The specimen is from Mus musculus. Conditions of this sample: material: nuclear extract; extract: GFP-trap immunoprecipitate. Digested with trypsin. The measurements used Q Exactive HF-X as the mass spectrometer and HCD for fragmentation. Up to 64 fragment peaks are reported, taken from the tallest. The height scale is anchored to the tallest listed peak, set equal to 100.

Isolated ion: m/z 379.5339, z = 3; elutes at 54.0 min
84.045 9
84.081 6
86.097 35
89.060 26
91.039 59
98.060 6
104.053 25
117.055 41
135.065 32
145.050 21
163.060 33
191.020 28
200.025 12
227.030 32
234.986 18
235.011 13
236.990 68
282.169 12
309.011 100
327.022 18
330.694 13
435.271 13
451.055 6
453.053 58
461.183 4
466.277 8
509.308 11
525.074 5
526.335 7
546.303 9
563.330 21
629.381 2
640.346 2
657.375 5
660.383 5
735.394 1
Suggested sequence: MNQSLQLFR, probability 90%
Modifications: none
Formula: C49H81N15O14S
Monoisotopic mass: 1135.5808 Da
Error: -0.8 ppm
Cleavages seen: 3 of 8
Order not fixed by the main ion series: M1-S4, L7-R9
Peak labels: [(435.271, "y3 +LFR"), (563.330, "y4 +Q"), (282.169, "y4²⁺"), (461.183, "b4"), (546.303, "y4-NH3"), (84.045, "imm Q-NH3"), (86.097, "imm L/I"), (104.053, "imm M")]